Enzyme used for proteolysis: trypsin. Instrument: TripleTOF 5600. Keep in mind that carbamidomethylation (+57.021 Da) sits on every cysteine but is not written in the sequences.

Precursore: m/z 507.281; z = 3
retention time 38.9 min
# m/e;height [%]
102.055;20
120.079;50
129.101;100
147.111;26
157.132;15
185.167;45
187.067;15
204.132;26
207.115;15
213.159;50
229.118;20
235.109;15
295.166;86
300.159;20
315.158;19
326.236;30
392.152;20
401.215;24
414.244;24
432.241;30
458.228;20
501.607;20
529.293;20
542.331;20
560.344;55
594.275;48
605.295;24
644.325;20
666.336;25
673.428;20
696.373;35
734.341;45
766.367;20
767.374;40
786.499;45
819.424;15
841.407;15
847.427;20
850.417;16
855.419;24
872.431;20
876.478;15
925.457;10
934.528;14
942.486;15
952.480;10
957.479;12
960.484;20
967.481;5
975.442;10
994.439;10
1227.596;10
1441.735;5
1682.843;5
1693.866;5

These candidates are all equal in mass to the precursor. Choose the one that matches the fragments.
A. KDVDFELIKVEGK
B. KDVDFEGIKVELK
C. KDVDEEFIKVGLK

A, KDVDFELIKVEGK. Tally of matched b and y ions: 11 for A, 6 for B and 3 for C.

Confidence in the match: 99%
What each peak is: immonium E at 102.055; immonium F at 120.079; y1-H2O at 129.101; y1 at 147.111; y2 at 204.132; y4 at 432.241; b4 at 458.228; precursor-NH3^3 at 501.607; y5-H2O at 542.331; y5 at 560.344; b5 at 605.295; y6 at 673.428; y12^2 at 696.373; b6 at 734.341; y7 at 786.499; a7 at 819.424; b7 at 847.427; b8-H2O at 942.486